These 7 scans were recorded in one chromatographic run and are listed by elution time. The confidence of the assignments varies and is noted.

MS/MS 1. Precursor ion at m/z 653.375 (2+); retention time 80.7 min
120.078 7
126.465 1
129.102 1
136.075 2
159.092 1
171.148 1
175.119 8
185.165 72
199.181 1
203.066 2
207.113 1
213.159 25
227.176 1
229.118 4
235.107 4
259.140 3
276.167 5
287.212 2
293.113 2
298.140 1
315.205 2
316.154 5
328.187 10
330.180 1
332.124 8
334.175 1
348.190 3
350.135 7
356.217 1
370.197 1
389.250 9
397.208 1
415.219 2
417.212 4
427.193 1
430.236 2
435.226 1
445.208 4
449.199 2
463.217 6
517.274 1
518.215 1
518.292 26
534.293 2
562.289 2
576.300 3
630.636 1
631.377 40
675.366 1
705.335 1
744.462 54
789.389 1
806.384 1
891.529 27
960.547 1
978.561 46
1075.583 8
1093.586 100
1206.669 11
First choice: VLDSFLIEITR
Confidence: 99%
Elemental formula: C60H100N14O18 | Explained intensity: 92% | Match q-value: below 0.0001 | Protein: 6-phosphogluconate dehydrogenase, decarboxylating (SMACR_02832, A0A8S9A005) | Position in protein: 228-238 | Measured neutral mass: 1304.735 Da
What each peak is:
120.078 7 imm(F)
126.465 1 ?
129.102 1 ?
136.075 2 ?
159.092 1 ?
171.148 1 ?
175.119 8 y1
185.165 72 a2
199.181 1 int(LI-CO)
203.066 2 int(DS)
207.113 1 int(SF-CO)
213.159 25 b2
227.176 1 int(LI)
229.118 4 int(LD)
235.107 4 int(SF)
259.140 3 y2-NH3
276.167 5 y2
287.212 2 ?
293.113 2 ?
298.140 1 ?
315.205 2 ?
316.154 5 ?
328.187 10 b3
330.180 1 int(SFL-H2O)
332.124 8 int(DSF-H2O)
334.175 1 ?
348.190 3 int(SFL)
350.135 7 int(DSF)
356.217 1 int(LIE)
370.197 1 ?
389.250 9 y3
397.208 1 b4-H2O
415.219 2 b4
417.212 4 ?
427.193 1 ?
430.236 2 ?
435.226 1 ?
445.208 4 ?
449.199 2 ?
463.217 6 int(LDSF)
517.274 1 ?
518.215 1 ?
518.292 26 y4
534.293 2 a5
562.289 2 b5
576.300 3 ?
630.636 1 ?
631.377 40 y5
675.366 1 b6
705.335 1 ?
744.462 54 y6
789.389 1 ?
806.384 1 ?
891.529 27 y7
960.547 1 y8-H2O
978.561 46 y8
1075.583 8 y9-H2O
1093.586 100 y9
1206.669 11 y10

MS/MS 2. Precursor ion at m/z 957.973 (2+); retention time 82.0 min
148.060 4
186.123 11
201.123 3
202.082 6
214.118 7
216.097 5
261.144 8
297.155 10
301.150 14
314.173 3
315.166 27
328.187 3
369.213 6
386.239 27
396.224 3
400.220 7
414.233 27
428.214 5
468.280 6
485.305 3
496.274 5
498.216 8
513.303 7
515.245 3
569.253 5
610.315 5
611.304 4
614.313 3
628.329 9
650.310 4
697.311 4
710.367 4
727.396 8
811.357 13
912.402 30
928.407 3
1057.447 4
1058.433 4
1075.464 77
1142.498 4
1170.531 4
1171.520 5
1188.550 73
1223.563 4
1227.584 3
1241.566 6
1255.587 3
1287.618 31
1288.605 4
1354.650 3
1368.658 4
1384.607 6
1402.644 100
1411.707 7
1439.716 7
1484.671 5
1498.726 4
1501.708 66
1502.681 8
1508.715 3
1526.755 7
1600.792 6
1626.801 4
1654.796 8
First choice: no peptide assigned
Measured neutral mass: 1913.931 Da

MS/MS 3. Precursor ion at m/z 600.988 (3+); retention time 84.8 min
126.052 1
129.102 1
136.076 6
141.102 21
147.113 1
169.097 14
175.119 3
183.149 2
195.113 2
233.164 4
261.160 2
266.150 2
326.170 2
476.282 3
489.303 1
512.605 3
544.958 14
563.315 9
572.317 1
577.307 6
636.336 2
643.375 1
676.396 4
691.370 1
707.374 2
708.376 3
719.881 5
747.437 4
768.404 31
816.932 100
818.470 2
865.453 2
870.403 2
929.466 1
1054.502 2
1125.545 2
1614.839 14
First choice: APPPGLGEELAALSTSLR with a sodium ion in place of a proton (+21.982 Da) (unlocalised)
Confidence: 90%
Protein: Glycoside hydrolase family 125 protein (SMACR_07631, A0A8S8ZT88) | Position in protein: 361-378 | Measured neutral mass: 1799.942 Da
What each peak is:
126.052 1 ?
129.102 1 ?
136.076 6 ?
141.102 21 a2
147.113 1 ?
169.097 14 b2
175.119 3 y1
183.149 2 ?
195.113 2 int(PP)
233.164 4 ?
261.160 2 ?
266.150 2 b3
326.170 2 ?
476.282 3 y4
489.303 1 ?
512.605 3 y15(3+)
544.958 14 y16(3+)
563.315 9 y5
572.317 1 b7-H2O
577.307 6 y17(3+)
636.336 2 ?
643.375 1 ?
676.396 4 y6
691.370 1 y13(2+)
707.374 2 ?
708.376 3 ?
719.881 5 y14(2+)
747.437 4 y7
768.404 31 y15(2+)
816.932 100 y16(2+)
818.470 2 y8
865.453 2 y17(2+)
870.403 2 b9
929.466 1 ?
1054.502 2 b11
1125.545 2 b12
1614.839 14 y16-H2O

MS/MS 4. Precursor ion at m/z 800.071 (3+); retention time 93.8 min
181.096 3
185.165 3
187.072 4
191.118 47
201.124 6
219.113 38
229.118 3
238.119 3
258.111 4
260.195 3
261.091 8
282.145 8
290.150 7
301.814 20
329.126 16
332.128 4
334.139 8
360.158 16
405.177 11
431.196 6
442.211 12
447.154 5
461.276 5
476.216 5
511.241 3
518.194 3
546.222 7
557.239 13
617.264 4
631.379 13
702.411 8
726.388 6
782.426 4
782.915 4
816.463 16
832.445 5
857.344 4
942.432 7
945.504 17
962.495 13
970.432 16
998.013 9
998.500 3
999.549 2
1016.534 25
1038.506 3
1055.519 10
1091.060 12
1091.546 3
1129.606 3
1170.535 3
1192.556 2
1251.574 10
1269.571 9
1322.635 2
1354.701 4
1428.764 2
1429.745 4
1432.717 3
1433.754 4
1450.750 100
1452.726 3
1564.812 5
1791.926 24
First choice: AFADAMEVIPTTLAENAGLNSIK, carrying a sodium ion in place of a proton (+21.982 Da) at an undetermined site
Confidence: 90%
Protein: T-complex protein 1 subunit delta (SMACR_00605, A0A8S8ZHD3) | Position in protein: 446-468 | Measured neutral mass: 2397.191 Da
What each peak is:
181.096 3 ?
185.165 3 ?
187.072 4 int(AD)
191.118 47 a2
201.124 6 int(SI)
219.113 38 b2
229.118 3 ?
238.119 3 ?
258.111 4 ?
260.195 3 y2
261.091 8 ?
282.145 8 ?
290.150 7 b3
301.814 20 ?
329.126 16 ?
332.128 4 ?
334.139 8 int(FAD)
360.158 16 ?
405.177 11 b4
431.196 6 ?
442.211 12 ?
447.154 5 ?
461.276 5 y4
476.216 5 b5
511.241 3 ?
518.194 3 ?
546.222 7 ?
557.239 13 ?
617.264 4 ?
631.379 13 y6
702.411 8 y7
726.388 6 ?
782.426 4 ?
782.915 4 ?
816.463 16 y8
832.445 5 ?
857.344 4 b8
942.432 7 a9
945.504 17 y9
962.495 13 ?
970.432 16 b9
998.013 9 ?
998.500 3 ?
999.549 2 ?
1016.534 25 y10
1038.506 3 ?
1055.519 10 ?
1091.060 12 ?
1091.546 3 ?
1129.606 3 y11
1170.535 3 ?
1192.556 2 ?
1251.574 10 b12-H2O
1269.571 9 b12
1322.635 2 ?
1354.701 4 ?
1428.764 2 y14
1429.745 4 ?
1432.717 3 ?
1433.754 4 ?
1450.750 100 ?
1452.726 3 ?
1564.812 5 ?
1791.926 24 y17

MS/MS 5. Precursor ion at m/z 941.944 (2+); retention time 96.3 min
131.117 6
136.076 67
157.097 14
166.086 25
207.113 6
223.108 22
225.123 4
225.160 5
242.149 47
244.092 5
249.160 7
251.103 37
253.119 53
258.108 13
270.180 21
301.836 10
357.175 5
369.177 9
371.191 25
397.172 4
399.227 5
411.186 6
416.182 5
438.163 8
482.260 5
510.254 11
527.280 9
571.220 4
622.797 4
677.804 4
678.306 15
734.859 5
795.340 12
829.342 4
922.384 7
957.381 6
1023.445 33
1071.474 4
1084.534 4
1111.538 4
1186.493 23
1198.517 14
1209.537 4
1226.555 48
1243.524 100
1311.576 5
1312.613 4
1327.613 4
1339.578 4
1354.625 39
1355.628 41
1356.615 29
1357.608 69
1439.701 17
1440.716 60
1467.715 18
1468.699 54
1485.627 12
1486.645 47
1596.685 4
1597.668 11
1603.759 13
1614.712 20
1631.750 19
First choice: GVLQELGYTQDQIYSF with a sodium ion in place of a proton (+21.982 Da) (unlocalised)
Confidence: 90%
Protein: NADH-cytochrome b5 reductase (SMACR_03076, A0A8S8ZR34) | Position in protein: 315-330 | Measured neutral mass: 1881.873 Da
What each peak is:
131.117 6 ?
136.076 67 imm(Y)
157.097 14 b2
166.086 25 y1
207.113 6 ?
223.108 22 int(YS-CO)
225.123 4 ?
225.160 5 ?
242.149 47 int(LQ)
244.092 5 ?
249.160 7 ?
251.103 37 int(YS)
253.119 53 y2
258.108 13 int(QE)
270.180 21 b3
301.836 10 ?
357.175 5 ?
369.177 9 ?
371.191 25 int(LQE)
397.172 4 ?
399.227 5 ?
411.186 6 ?
416.182 5 y3
438.163 8 ?
482.260 5 ?
510.254 11 b5-NH3
527.280 9 b5
571.220 4 ?
622.797 4 ?
677.804 4 ?
678.306 15 ?
734.859 5 ?
795.340 12 ?
829.342 4 ?
922.384 7 y7
957.381 6 ?
1023.445 33 y8
1071.474 4 ?
1084.534 4 ?
1111.538 4 ?
1186.493 23 y9
1198.517 14 ?
1209.537 4 b11-NH3
1226.555 48 b11
1243.524 100 y10
1311.576 5 ?
1312.613 4 ?
1327.613 4 ?
1339.578 4 y11-NH3
1354.625 39 b12
1355.628 41 b12 iso1
1356.615 29 y11
1357.608 69 ?
1439.701 17 ?
1440.716 60 ?
1467.715 18 b13
1468.699 54 ?
1485.627 12 y12
1486.645 47 ?
1596.685 4 y13-NH3
1597.668 11 ?
1603.759 13 ?
1614.712 20 ?
1631.750 19 ?

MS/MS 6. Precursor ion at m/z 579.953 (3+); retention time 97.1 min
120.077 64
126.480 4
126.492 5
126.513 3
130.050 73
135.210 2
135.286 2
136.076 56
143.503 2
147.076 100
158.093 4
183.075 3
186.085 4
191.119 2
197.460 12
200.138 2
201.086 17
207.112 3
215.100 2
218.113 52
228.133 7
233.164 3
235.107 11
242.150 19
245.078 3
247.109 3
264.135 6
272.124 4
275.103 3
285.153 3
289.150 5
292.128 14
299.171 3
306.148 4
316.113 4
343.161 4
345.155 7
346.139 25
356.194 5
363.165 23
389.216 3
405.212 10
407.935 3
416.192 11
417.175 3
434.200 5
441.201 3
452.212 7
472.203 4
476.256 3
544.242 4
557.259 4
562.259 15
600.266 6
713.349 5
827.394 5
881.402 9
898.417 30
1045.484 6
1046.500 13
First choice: AGVDEAGLNAFLQYAAQ
Confidence: 99%
Elemental formula: C77H116N20O26 | Explained intensity: 71% | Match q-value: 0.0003 | Protein: Dipeptidyl peptidase 3 (SMACR_04358, A0A8S9A2N1) | Position in protein: 148-164 | Measured neutral mass: 1736.837 Da
What each peak is:
120.077 64 ?
126.480 4 ?
126.492 5 ?
126.513 3 ?
130.050 73 y1-NH3
135.210 2 ?
135.286 2 ?
136.076 56 imm(Y)
143.503 2 ?
147.076 100 y1
158.093 4 int(NA-CO)
183.075 3 ?
186.085 4 int(NA)
191.119 2 ?
197.460 12 ?
200.138 2 a3
201.086 17 y2-NH3
207.112 3 int(YA-CO)
215.100 2 ?
218.113 52 y2
228.133 7 b3
233.164 3 ?
235.107 11 int(YA)
242.150 19 int(LQ)
245.078 3 int(DE)
247.109 3 ?
264.135 6 int(QY-CO)
272.124 4 y3-NH3
275.103 3 ?
285.153 3 int(GLN)
289.150 5 y3
292.128 14 int(QY)
299.171 3 int(LNA)
306.148 4 ?
316.113 4 int(DEA)
343.161 4 b4
345.155 7 ?
346.139 25 ?
356.194 5 int(AGLN)
363.165 23 int(QYA)
389.216 3 int(FLQ)
405.212 10 int(LQY)
407.935 3 ?
416.192 11 ?
417.175 3 ?
434.200 5 y4-H2O
441.201 3 ?
452.212 7 y4
472.203 4 b5
476.256 3 ?
544.242 4 ?
557.259 4 ?
562.259 15 ?
600.266 6 b7
713.349 5 b8
827.394 5 b9
881.402 9 b10-NH3
898.417 30 b10
1045.484 6 b11
1046.500 13 ?

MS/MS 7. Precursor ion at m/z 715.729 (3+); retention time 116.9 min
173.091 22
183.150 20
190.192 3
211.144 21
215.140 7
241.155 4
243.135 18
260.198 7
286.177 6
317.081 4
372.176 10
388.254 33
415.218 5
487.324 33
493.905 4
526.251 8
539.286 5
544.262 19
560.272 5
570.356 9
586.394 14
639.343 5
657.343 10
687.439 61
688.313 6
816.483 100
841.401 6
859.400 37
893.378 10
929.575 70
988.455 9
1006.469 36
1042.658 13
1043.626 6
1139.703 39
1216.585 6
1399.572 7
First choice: TALEEISDFPLLETVVGAIK
Confidence: 99%
Elemental formula: C98H161N21O32 | Explained intensity: 91% | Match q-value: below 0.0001 | Protein: Uncharacterized protein (SMACR_05542, A0A8S9A1P9) | Position in protein: 279-298 | Measured neutral mass: 2144.165 Da
What each peak is:
173.091 22 b2
183.150 20 int(PL-CO)
190.192 3 ?
211.144 21 int(PL)
215.140 7 int(LE-CO)
241.155 4 ?
243.135 18 int(LE)
260.198 7 y2
286.177 6 b3
317.081 4 ?
372.176 10 int(LEE)
388.254 33 y4
415.218 5 b4
487.324 33 y5
493.905 4 ?
526.251 8 b5-H2O
539.286 5 ?
544.262 19 b5
560.272 5 ?
570.356 9 y11(2+)
586.394 14 y6
639.343 5 b6-H2O
657.343 10 b6
687.439 61 y7
688.313 6 ?
816.483 100 y8
841.401 6 b8-H2O
859.400 37 b8
893.378 10 ?
929.575 70 y9
988.455 9 b9-H2O
1006.469 36 b9
1042.658 13 y10
1043.626 6 ?
1139.703 39 y11
1216.585 6 ?
1399.572 7 ?

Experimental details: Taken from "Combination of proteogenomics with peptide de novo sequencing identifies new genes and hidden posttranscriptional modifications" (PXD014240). Taxonomy: Sordaria macrospora. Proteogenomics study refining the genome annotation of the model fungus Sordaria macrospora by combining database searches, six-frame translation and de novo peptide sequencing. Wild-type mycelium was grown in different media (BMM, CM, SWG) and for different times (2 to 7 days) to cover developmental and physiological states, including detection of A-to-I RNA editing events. Protein cleavage by trypsin.